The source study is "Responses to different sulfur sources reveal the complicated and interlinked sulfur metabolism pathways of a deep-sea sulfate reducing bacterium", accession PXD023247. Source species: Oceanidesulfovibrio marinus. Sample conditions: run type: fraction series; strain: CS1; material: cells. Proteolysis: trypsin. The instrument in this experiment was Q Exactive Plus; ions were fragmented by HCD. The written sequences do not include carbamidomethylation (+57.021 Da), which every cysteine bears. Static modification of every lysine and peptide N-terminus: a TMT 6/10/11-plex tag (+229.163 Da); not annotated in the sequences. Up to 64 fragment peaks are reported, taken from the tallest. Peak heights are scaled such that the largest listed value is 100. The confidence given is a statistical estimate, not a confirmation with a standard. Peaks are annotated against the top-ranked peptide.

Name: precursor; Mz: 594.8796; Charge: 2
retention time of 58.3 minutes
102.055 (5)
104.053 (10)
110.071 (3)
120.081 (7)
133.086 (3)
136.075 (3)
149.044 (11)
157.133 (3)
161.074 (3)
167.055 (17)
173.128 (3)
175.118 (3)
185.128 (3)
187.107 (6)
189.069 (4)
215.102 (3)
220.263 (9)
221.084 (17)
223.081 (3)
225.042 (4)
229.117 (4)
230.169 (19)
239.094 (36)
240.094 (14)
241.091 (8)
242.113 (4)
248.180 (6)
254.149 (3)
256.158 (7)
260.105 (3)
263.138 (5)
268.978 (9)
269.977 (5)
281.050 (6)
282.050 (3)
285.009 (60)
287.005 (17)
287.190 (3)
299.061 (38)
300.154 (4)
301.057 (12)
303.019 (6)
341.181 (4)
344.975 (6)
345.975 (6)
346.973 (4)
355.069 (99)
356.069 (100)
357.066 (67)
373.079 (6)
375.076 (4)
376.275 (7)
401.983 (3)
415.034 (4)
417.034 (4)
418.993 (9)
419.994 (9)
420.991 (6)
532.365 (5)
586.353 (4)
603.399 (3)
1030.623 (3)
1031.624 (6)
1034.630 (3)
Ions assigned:
230.169  intact tag
376.275  y1
532.365  y3
586.353  b3
603.399  y4
287.190  b1
Putative peptide: GWLAGVK [fairly high, 90%]
PTMs: only the fixed ones
Mass error: +1.2 ppm
Intensity explained: 5%
Cleavages seen: 4 of 6
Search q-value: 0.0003
Protein: L-lactate permease (DQK91_10485, A0A6P1ZGV4)
Residues: 348-354
Taxon: Oceanidesulfovibrio marinus
Measured neutral mass: 1187.745 Da
Order not fixed by the main ion series: W2-L3, G5-V6